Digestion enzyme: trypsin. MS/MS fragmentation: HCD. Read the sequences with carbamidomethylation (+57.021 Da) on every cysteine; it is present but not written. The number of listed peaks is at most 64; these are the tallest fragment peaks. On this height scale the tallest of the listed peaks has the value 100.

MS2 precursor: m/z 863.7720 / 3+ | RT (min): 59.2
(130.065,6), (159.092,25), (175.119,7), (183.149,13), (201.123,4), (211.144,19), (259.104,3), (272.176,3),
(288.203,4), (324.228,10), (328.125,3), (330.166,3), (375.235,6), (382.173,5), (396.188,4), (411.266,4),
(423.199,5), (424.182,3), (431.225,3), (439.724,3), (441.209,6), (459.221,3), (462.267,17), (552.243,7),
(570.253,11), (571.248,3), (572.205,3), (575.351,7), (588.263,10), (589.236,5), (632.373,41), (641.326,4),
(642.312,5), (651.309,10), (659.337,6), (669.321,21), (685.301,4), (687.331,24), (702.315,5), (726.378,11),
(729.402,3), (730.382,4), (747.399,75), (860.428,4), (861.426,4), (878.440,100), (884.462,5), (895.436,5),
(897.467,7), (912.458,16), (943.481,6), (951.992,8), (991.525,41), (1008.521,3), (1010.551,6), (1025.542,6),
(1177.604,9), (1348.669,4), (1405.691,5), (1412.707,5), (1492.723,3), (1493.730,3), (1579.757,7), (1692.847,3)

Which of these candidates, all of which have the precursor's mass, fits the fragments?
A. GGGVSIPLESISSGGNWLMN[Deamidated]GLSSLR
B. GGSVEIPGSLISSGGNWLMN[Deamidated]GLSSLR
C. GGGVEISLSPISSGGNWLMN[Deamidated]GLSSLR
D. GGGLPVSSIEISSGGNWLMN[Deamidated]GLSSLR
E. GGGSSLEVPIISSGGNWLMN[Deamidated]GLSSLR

E.

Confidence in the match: firm
Fragment ions: 159.09 is imm. W | 175.12 is y_1 | 183.15 is int(PI-CO) | 201.12 is int(SL) | 211.14 is int(PI) | 259.10 is b_4 | 288.20 is y_2 | 324.23 is int(PII) | 328.13 is b_5-H2O | 330.17 is int(SLE) | 375.24 is y_3 | 431.23 is a_6 | 439.72 is y_8++ | 441.21 is b_6-H2O | 459.22 is b_6 | 462.27 is y_4 | 570.25 is b_7-H2O | 575.35 is y_5 | 588.26 is b_7 | 632.37 is y_6 | 659.34 is a_8 | 669.32 is b_8-H2O | 687.33 is b_8 | 747.40 is y_7 | 860.43 is y_8-H2O | 878.44 is y_8 | 897.47 is b_10 | 943.48 is y_18-NH3++ | 951.99 is y_18++ | 991.53 is y_9 | 1010.55 is b_11 | 1177.60 is y_10 | 1348.67 is y_12 | 1405.69 is y_13 | 1412.71 is b_16 | 1492.72 is y_14 | 1493.73 is y_14 iso1 | 1579.76 is y_15 | 1692.85 is y_16